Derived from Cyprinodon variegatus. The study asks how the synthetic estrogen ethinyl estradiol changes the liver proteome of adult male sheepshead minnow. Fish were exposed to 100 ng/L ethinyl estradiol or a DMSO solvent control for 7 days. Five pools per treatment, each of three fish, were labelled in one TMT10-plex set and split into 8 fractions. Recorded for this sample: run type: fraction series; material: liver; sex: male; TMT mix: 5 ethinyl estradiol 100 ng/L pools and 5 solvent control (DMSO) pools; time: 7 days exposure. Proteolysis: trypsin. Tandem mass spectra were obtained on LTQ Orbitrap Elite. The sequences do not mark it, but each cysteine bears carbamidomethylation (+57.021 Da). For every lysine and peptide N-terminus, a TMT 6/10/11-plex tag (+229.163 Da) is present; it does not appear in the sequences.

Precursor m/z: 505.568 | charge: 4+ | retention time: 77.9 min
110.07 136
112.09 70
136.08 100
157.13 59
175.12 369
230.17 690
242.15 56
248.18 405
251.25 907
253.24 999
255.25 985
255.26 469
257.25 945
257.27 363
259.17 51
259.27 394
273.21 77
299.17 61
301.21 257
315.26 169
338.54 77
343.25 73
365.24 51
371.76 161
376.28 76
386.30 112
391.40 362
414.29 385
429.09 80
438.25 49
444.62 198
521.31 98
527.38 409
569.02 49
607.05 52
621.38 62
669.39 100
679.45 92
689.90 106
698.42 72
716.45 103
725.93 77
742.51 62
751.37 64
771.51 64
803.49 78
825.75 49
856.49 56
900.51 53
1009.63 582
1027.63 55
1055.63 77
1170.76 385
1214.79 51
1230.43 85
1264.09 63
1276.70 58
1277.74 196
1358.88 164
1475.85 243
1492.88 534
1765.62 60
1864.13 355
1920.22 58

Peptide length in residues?
Peptide length = 14 residues.

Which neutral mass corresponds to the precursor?
A neutral mass of 2018.243 Da follows from (m/z − 1.00728) × 4.

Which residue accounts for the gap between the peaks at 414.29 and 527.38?
With a residue mass of 113.08, leucine or isoleucine (L/I) matches the gap of 113.09.

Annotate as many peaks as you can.
y1 +R = 175.12; y4 +KPL = 742.51; y4^2+ = 371.76; y7 +PTD = 1055.63; y10^2+ +PSR = 698.42; y11 +P = 1492.88; y12^2+ +L = 803.49; b1 +A = 301.21; b2 +I = 414.29; b3 +L = 527.38; b10 = 1277.74; y10-NH3^2+ = 689.90; y11-NH3 = 1475.85; a1 = 273.21; a2 = 386.30; int(PPSR) = 438.25; immonium R-NH3 = 112.09; tag ion = 230.17

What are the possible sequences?
AILPPSRPTDKPLR
Posterior probability: 99%